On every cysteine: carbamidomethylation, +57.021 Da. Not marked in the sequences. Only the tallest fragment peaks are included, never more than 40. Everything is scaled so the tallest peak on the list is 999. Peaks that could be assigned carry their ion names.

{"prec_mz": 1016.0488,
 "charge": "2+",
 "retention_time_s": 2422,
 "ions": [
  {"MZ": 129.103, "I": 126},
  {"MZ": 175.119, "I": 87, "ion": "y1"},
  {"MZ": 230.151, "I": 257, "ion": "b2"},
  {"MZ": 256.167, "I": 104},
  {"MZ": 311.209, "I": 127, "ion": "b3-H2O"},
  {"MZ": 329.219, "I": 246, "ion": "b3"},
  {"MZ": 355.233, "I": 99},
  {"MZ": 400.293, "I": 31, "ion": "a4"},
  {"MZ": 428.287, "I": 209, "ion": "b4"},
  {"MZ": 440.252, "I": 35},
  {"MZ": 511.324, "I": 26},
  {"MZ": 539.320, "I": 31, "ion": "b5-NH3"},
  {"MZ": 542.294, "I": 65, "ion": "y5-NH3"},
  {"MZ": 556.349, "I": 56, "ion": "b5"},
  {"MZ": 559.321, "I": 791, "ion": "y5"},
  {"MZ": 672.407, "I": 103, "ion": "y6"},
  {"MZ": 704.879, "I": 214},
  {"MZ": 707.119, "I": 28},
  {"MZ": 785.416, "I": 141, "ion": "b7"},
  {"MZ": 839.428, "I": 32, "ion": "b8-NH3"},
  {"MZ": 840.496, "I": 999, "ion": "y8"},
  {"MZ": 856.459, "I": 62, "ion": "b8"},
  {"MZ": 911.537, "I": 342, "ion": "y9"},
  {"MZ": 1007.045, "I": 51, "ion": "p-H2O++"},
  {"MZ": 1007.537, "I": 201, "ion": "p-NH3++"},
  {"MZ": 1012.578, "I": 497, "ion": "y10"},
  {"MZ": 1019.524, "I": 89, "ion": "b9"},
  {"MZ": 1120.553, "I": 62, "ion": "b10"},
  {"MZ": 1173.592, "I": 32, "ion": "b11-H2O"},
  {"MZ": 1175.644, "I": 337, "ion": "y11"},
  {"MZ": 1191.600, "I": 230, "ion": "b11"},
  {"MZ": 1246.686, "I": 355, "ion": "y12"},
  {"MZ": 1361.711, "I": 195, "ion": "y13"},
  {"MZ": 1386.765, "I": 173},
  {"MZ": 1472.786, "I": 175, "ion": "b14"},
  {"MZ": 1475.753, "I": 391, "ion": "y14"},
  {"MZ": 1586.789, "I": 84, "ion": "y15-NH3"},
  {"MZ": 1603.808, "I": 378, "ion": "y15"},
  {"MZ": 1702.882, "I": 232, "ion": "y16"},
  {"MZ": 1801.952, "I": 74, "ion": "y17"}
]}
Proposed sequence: TKVVQNDAYTAPALPSSIR (prob. 0.99)
Formula: C89H147N25O29; Error: +1.7 ppm; Share of listed intensity explained: 90%; Backbone bonds with an ion: 13 of 18; Source protein: Polymerase delta-interacting protein 3 (POLDIP3, Q9BY77); Precursor neutral mass: 2030.083 Da

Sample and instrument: The sample was prepared from Homo sapiens. Fragmented using HCD.